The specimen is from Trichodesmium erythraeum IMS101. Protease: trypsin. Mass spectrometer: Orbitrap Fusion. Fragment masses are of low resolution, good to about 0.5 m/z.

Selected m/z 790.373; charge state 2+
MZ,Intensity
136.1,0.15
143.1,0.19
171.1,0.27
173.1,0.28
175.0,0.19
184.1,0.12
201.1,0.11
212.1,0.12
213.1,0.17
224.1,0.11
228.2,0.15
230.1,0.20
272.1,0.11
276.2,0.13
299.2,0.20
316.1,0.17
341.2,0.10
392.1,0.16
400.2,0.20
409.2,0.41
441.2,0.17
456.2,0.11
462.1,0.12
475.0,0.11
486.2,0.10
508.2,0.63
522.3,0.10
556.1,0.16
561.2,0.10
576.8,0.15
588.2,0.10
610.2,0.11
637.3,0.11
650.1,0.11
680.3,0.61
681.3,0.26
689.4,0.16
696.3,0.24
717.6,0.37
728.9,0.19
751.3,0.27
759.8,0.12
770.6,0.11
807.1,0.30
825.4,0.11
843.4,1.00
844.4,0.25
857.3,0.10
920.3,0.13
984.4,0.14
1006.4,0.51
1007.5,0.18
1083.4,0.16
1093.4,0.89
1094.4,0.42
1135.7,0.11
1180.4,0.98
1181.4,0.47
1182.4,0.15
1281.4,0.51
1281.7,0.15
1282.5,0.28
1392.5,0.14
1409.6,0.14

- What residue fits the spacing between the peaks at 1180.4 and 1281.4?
  The residue mass of threonine (T) is 101.0, which matches the gap of 101.0.

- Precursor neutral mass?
  Take the m/z, subtract 1.00728, multiply what remains by 2, and you get 1578.731 Da.

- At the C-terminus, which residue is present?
  Arginine, R.

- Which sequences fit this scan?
  AVQTSSYYGDVSFR
Estimated confidence: confident

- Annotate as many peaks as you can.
  136.1: immonium Y
143.1: a(2)
171.1: b(2)
175.0: y(1)
299.2: b(3)
400.2: b(4)
409.2: y(3)
508.2: y(4)
556.1: b(6)-H2O
680.3: y(6)
681.3: y(6) 13C
843.4: y(7)
844.4: y(7) 13C
1006.4: y(8)
1007.5: y(8) 13C
1093.4: y(9)
1094.4: y(9) 13C
1180.4: y(10)
1181.4: y(10) 13C
1281.4: y(11)
1392.5: y(12)-NH3
1409.6: y(12)

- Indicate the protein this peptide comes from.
  ATP-dependent Clp protease proteolytic subunit (Tery_1246, Q116I1), residues 7 to 20.

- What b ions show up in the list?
  b2, b3 and b4.

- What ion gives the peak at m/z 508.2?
  The ion at m/z 508.2 is y(4), corresponding to the last 4 residues (VSFR), charge 1+.

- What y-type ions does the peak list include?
  y1, y3, y4, y6, y7, y8, y9, y10, y11 and y12.